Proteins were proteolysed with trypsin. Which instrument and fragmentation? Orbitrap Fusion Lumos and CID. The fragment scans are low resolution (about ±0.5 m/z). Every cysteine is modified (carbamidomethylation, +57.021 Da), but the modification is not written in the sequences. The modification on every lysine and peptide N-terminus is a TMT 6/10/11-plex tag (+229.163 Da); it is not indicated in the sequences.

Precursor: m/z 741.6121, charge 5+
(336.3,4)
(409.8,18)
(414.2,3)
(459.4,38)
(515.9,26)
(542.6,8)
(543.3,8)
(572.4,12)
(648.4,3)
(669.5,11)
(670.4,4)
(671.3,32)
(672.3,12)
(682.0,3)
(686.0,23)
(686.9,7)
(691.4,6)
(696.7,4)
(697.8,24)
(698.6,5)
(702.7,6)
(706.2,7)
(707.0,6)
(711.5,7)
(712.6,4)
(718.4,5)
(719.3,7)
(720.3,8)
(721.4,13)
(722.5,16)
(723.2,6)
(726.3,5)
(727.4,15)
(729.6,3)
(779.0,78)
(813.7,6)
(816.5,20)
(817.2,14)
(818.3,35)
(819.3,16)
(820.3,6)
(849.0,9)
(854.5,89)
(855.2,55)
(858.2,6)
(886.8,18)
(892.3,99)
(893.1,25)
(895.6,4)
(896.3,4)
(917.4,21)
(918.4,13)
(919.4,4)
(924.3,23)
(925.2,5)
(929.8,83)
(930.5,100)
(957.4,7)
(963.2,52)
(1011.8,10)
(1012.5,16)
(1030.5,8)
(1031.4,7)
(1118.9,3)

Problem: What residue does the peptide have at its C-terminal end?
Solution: It is arginine (R).

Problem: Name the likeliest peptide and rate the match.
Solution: LAEQFVLLNLVYETTDKHLSPDGQYVPR
Chance of being right: 0.98

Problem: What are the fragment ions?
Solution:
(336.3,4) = ?
(409.8,18) = b5++
(414.2,3) = b2+
(459.4,38) = b6++
(515.9,26) = b7++
(542.6,8) = ?
(543.3,8) = b3+
(572.4,12) = b8++
(648.4,3) = ?
(669.5,11) = ?
(670.4,4) = ?
(671.3,32) = b4+
(672.3,12) = b4+ M+1
(682.0,3) = ?
(686.0,23) = ?
(686.9,7) = ?
(691.4,6) = ?
(696.7,4) = ?
(697.8,24) = ?
(698.6,5) = ?
(702.7,6) = ?
(706.2,7) = ?
(707.0,6) = ?
(711.5,7) = ?
(712.6,4) = ?
(718.4,5) = ?
(719.3,7) = y6+
(720.3,8) = ?
(721.4,13) = ?
(722.5,16) = ?
(723.2,6) = ?
(726.3,5) = ?
(727.4,15) = ?
(729.6,3) = ?
(779.0,78) = y18+++
(813.7,6) = ?
(816.5,20) = y19+++ or y7-H2O+
(817.2,14) = b12++ or y7-NH3+
(818.3,35) = b5+
(819.3,16) = b5+ M+1
(820.3,6) = ?
(849.0,9) = ?
(854.5,89) = y20+++
(855.2,55) = ?
(858.2,6) = ?
(886.8,18) = ?
(892.3,99) = y21+++
(893.1,25) = ?
(895.6,4) = ?
(896.3,4) = ?
(917.4,21) = b6+
(918.4,13) = b6+ M+1
(919.4,4) = ?
(924.3,23) = ?
(925.2,5) = ?
(929.8,83) = y22+++
(930.5,100) = ?
(957.4,7) = ?
(963.2,52) = y23+++ or y15-H2O++
(1011.8,10) = y24+++
(1012.5,16) = b7-H2O+
(1030.5,8) = b7+
(1031.4,7) = b7+ M+1
(1118.9,3) = ?

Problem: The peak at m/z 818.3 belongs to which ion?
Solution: m/z 818.3 is labelled b5+, which refers to the first 5 residues (LAEQF), charge 1+.